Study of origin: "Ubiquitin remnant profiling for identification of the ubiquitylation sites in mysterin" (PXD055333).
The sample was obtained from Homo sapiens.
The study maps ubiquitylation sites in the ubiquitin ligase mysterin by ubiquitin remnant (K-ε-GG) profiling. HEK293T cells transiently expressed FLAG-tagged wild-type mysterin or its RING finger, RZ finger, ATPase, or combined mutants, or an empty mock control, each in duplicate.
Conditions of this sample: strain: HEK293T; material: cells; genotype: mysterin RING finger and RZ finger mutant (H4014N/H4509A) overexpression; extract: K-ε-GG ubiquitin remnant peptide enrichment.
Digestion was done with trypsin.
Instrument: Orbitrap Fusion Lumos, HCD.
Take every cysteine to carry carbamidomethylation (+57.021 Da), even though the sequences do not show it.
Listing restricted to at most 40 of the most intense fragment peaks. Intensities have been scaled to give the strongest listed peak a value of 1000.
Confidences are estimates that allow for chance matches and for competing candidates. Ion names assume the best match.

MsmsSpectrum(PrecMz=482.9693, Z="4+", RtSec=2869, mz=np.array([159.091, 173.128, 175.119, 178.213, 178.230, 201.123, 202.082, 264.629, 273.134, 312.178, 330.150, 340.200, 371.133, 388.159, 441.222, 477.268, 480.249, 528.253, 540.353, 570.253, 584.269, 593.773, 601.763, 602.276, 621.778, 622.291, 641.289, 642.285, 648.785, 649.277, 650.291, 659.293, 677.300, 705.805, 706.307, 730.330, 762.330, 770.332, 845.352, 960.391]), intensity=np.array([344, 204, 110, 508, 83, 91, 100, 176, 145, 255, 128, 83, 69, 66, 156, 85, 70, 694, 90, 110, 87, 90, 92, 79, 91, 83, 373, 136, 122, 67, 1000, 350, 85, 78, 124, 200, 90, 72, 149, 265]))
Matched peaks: 175.119 y1 +R; 312.178 y2 +H; 441.222 y3 +E; 528.253 y4 +S; 264.629 y4^2; 659.293 y5 +M; 330.150 y5^2; 730.330 y6 +A; 845.352 y7 +D; 960.391 y8 +D; 601.763 y9^2 +K[GG]; 650.291 y10^2 +P; 201.123 b2 +LS; 641.289 y5-H2O; 705.805 y11-H2O^2; 173.128 a2; 202.082 int. SN; 340.200 int. PK[GG]; 388.159 int. SNW; 570.253 int. PK[GG]DD; 584.269 int. EPK[GG]D; 159.091 imm W; 706.307 y11-H2O^2 M+1
Candidate peptides:
- LSNWEPK[GG]DDAMSEHR: 0.99
Modified residues: a diglycine remnant of ubiquitin on K7; Molecular formula: C80H121N25O29S; Monoisotopic mass: 1927.8483 Da; Intensity explained: 73%; Cleavages seen: 11 of 14; Taxon: Homo sapiens